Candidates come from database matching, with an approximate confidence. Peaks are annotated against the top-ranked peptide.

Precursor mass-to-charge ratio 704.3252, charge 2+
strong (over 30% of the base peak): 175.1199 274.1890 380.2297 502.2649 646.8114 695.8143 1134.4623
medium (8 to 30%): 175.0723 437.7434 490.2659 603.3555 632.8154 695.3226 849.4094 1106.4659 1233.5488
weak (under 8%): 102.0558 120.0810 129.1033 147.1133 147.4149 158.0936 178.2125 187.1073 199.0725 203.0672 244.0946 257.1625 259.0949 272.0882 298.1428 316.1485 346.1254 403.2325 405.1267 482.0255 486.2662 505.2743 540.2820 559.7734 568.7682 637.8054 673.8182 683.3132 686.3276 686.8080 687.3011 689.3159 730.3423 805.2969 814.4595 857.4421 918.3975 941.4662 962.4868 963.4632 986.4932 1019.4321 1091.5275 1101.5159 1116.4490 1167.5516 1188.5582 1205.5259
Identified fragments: 102.0558 -> Imm-E, 158.0936 -> y1-NH3, 175.0723 -> a2, 175.1199 -> y1, 203.0672 -> b2, 257.1625 -> y2-NH3, 272.0882 -> b3-H2O, 274.1890 -> y2, 298.1428 -> int. SEV-H2O, 316.1485 -> int. SEV, 380.2297 -> y6^2, 403.2325 -> y3, 405.1267 -> b4, 437.7434 -> y7^2, 486.2662 -> int. RISE, 490.2659 -> y4, 502.2649 -> y8^2, 559.7734 -> y9^2, 603.3555 -> y5, 637.8054 -> y11-H2O^2, 646.8114 -> y11^2, 695.3226 -> prec-H2O^2, 695.8143 -> prec-NH3^2, 805.2969 -> b7, 986.4932 -> y8-NH3, 1101.5159 -> y9-NH3, 1106.4659 -> a10, 1116.4490 -> b10-H2O, 1134.4623 -> b10, 1188.5582 -> y10-NH3
Interpretation: DSSDEDRISEVR
Probability correct: 99%
Intensity explained: 81%
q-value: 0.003
Measured neutral mass: 1406.636 Da
Cleavage: one end was not made by the enzyme

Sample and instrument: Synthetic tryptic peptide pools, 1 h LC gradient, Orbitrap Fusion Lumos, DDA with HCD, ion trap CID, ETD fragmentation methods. Conditions of this sample: run type: standard; material: synthetic tryptic peptide pool. Precursors were fragmented using HCD. These are synthetic peptides, not a digest.